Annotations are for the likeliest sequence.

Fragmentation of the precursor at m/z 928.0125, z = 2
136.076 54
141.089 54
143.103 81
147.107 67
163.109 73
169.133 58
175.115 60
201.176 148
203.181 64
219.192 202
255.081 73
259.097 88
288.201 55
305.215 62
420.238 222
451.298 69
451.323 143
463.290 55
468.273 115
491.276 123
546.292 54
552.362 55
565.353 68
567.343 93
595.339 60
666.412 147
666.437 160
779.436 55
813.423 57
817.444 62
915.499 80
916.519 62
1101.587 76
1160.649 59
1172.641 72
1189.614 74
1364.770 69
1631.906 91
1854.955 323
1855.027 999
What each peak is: 305.215 intact tag, 420.238 b1, 451.323 y1, 463.290 a2, 491.276 b2, 552.362 y2, 915.499 b6, 1101.587 b7, 1172.641 b8, 1364.770 y9, 1855.027 precursor
Candidate peptides:
* [iTRAQ8plex]-DAPVEVWAMTK[iTRAQ8plex] 99%
Modified residues: an iTRAQ 8-plex tag on the N-terminus and an iTRAQ 8-plex tag on K11
Mass error: -3.6 ppm
Stretches of unproven order: P3-V6

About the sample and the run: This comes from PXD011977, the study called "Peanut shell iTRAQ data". The sample is from Arachis hypogaea. Recorded for this sample: run type: fraction series; material: shell; extract: high-pH reversed-phase peptide fraction; itraq channels: mixed treatment conditions. The sample was digested using trypsin. The instrument in this experiment was TripleTOF 5600.